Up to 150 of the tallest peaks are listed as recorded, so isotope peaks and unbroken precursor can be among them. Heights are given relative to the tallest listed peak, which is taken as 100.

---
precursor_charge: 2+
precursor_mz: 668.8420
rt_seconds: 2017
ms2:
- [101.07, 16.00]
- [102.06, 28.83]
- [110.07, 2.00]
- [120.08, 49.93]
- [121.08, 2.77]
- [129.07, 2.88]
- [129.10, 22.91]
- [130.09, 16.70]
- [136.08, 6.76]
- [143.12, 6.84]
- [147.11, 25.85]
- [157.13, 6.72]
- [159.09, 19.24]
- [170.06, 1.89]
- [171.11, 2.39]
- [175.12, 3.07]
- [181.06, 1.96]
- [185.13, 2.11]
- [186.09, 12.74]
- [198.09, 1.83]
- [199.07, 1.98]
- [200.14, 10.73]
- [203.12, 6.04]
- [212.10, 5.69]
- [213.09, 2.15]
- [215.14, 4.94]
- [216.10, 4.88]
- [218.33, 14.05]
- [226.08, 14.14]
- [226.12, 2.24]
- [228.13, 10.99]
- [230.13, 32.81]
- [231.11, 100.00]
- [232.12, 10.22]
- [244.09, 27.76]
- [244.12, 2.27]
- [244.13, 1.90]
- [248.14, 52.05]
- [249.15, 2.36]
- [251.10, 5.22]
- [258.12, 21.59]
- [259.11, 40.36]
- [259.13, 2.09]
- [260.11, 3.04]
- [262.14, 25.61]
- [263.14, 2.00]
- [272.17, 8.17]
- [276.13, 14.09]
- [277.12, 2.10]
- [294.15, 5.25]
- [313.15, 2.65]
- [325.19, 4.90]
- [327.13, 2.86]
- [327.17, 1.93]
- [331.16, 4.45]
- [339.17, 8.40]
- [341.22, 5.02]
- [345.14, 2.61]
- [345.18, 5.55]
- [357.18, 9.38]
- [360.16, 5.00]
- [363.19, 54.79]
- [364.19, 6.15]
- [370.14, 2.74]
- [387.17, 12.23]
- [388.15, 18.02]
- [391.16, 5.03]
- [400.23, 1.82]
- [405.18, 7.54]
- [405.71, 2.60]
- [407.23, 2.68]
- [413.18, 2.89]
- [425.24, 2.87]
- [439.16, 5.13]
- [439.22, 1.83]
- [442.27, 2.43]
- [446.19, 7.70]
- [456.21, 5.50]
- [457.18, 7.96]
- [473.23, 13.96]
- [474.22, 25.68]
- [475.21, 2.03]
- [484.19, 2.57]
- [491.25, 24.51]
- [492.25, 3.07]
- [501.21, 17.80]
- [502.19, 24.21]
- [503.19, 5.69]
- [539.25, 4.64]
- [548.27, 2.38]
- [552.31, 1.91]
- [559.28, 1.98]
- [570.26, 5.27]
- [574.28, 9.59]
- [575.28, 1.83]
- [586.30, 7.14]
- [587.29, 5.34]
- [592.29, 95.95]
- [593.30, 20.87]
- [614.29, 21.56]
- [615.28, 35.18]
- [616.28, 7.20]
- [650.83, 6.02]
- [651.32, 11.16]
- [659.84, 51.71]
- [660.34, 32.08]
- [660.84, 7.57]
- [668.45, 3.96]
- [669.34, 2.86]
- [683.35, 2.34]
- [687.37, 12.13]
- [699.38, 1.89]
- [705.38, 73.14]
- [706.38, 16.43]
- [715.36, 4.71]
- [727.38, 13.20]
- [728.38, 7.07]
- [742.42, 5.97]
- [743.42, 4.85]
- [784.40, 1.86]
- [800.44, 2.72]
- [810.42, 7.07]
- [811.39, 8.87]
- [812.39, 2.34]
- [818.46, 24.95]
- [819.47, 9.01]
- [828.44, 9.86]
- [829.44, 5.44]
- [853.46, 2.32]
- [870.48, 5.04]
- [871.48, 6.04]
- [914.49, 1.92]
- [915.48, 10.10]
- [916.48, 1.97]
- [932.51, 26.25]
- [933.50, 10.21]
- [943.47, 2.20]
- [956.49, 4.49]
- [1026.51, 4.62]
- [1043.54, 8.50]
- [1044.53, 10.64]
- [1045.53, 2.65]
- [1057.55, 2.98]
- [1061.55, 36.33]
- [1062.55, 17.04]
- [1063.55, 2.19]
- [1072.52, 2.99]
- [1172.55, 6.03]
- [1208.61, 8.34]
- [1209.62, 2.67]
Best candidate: QFENLLTQTDK
Posterior probability: 99%
Lower-ranked matches: nothing close
Modified residues: none; Chemical formula: C58H93N15O21; Theoretical neutral mass: 1335.6670 Da; Error: +1.8 ppm; Explained intensity: 72%; Bonds covered: 10 of 10; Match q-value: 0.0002; Order taken from the database: none
Marked peaks: 101.07 is a1; 102.06 is Imm-E; 120.08 is Imm-F; 121.08 is Imm-F isotope; 129.10 is y1-H2O; 130.09 is y1-NH3; 147.11 is y1; 200.14 is internal NL-CO; 215.14 is internal LT; 216.10 is internal EN-CO; 226.08 is internal EN-H2O; 228.13 is internal NL; 244.09 is internal EN; 244.13 is y2-H2O; 248.14 is a2; 249.15 is a2 isotope; 258.12 is b2-H2O; 259.11 is b2-NH3; 260.11 is b2-NH3 isotope; 262.14 is y2; 263.14 is y2 isotope; 276.13 is b2; 277.12 is internal FE; 313.15 is internal TQT-H2O; 327.13 is internal QTD-H2O; 331.16 is internal TQT; 339.17 is internal ENL-H2O; 341.22 is internal NLL; 345.14 is internal QTD; 345.18 is y3-H2O; 357.18 is internal ENL; 363.19 is y3; 364.19 is y3 isotope; 387.17 is b3-H2O; 388.15 is b3-NH3; 391.16 is internal FEN; 405.18 is b3; 442.27 is internal NLLT; 446.19 is internal TQTD; 473.23 is y4-H2O; 474.22 is y4-NH3; 491.25 is y4; 492.25 is y4 isotope; 501.21 is b4-H2O; 502.19 is b4-NH3; 503.19 is b4-NH3 isotope; 574.28 is y5-H2O; 592.29 is y5; 593.30 is y5 isotope; 615.28 is b5-NH3; 616.28 is b5-NH3 isotope; 659.84 is precursor-H2O 2+; 660.34 is precursor-H2O 2+ isotope; 660.84 is precursor-H2O 2+ 2nd isotope; 687.37 is y6-H2O; 705.38 is y6; 706.38 is y6 isotope; 727.38 is b6-H2O; 728.38 is b6-H2O isotope; 818.46 is y7; 819.47 is y7 isotope; 914.49 is y8-H2O; 915.48 is y8-NH3; 916.48 is y8-NH3 isotope; 932.51 is y8; 933.50 is y8 isotope; 956.49 is b8-H2O; 1043.54 is y9-H2O; 1044.53 is y9-NH3; 1045.53 is y9-NH3 isotope; 1061.55 is y9; 1062.55 is y9 isotope; 1063.55 is y9 2nd isotope; 1172.55 is b10-H2O; 1208.61 is y10; 1209.62 is y10 isotope

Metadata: Protease for the digest: trypsin. Spectrometer: Q Exactive.